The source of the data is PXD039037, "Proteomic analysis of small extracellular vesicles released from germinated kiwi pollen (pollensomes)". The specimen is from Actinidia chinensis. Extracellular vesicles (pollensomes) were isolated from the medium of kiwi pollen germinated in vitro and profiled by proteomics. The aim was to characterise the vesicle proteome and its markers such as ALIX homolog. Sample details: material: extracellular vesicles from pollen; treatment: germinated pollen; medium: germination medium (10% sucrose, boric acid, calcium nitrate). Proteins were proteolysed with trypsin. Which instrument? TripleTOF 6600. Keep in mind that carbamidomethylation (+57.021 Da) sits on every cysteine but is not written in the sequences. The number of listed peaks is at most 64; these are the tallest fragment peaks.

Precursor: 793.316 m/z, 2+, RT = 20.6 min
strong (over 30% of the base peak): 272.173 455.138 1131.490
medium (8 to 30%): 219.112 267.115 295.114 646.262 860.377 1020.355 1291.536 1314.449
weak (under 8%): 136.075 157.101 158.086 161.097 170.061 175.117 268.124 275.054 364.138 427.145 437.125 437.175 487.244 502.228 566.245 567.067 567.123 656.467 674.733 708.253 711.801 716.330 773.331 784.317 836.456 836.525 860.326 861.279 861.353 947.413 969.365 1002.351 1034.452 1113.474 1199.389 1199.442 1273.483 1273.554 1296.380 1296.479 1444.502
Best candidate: YMCPSSSGVDDDPR, secure
PTMs: only the fixed ones
Elemental formula: C63H96N18O26S2
Cleavages seen: 12 of 13
Taxon: Actinidia chinensis
Measured neutral mass: 1584.617 Da
Order not fixed by the main ion series: Y1-M2
Fragment matches:
136.075  immonium Y
175.117  y1
267.115  a2
272.173  y2
295.114  b2
427.145  a3
437.125  b3-H2O
455.138  b3
502.228  y4
566.245  y11^2+
646.262  y12^2+
708.253  b6-H2O
716.330  y6
773.331  y7
784.317  precursor-H2O^2+
860.377  y8
947.413  y9
969.365  b9
1034.452  y10
1113.474  y11-H2O
1131.490  y11
1199.442  b11
1291.536  y12
1314.449  b12